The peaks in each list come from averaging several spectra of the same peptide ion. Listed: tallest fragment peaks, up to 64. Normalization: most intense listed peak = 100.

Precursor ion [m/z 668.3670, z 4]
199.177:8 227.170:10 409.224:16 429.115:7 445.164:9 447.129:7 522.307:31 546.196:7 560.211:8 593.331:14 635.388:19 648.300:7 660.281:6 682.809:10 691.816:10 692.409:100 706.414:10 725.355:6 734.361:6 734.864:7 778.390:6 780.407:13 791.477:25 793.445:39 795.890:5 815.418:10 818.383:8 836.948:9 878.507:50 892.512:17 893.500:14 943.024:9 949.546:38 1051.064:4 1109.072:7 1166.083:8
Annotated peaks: y3 409.224 | y4 522.307 | y5 635.388 | y6 692.409 | y7 791.477 | y8 878.507 | y9 949.546 | y15^2 780.407 | y16^2 836.948 | y18^2 943.024 | y20^2 1051.064 | y22^2 1166.083 | y23^3 815.418 | b2 227.170 | b15-H2O^2 795.890 | a2 199.177 | DDSE internal 447.129
Peptide matches:
1. IILDDSEVILHSADSIASVGILHPR 0.99
Modified residues: none
Calculated mass: 2669.4388 Da
Bond coverage: 13 of 24
Residues whose order the peaks leave open: S6-E7, V8-I9, H11-I16, H23-R25

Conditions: Source organism: Zea mays. Fragmentation method: CID.